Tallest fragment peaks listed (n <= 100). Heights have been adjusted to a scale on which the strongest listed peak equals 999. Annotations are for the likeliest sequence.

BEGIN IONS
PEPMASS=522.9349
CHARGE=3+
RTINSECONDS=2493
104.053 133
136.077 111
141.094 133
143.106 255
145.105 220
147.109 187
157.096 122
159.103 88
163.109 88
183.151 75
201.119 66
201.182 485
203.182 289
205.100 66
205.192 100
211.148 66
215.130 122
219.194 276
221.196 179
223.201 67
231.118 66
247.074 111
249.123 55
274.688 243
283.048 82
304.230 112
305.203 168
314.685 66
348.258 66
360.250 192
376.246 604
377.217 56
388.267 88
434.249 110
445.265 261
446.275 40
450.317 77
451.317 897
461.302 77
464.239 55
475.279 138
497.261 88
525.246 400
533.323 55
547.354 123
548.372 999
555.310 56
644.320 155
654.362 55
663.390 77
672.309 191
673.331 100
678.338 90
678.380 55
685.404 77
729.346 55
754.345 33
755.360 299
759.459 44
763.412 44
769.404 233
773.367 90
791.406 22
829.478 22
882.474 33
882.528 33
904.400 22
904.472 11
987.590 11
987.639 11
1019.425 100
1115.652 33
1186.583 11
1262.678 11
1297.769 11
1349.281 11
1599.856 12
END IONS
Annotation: {"104.053": "Imm-M", "247.074": "int. MD", "249.123": "int. FT", "274.688": "y2^2+", "348.258": "a1", "376.246": "b1", "451.317": "y1", "497.261": "a2", "525.246": "b2", "548.372": "y2", "644.320": "a3", "663.390": "y3", "672.309": "b3", "755.360": "b4-H2O", "773.367": "b4", "904.400": "b5", "1019.425": "b6"}
Peptide matches:
- [+304.2054]-AC[+45.9877]FTMDPK[+304.2054] (confidence 99%)
Mods: an iTRAQ 8-plex tag on the N-terminus, methylthio (MMTS) blocking on C2 and an iTRAQ 8-plex tag on K8 | Backbone bonds with an ion: 7 of 7 | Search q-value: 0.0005 | Stretches of unproven order: none

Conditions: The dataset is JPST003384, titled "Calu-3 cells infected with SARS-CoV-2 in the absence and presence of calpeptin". Taxonomy: Homo sapiens. Experimental condition: strain: Calu-3; material: cells. Digested with trypsin. The measurements were made on TripleTOF 5600.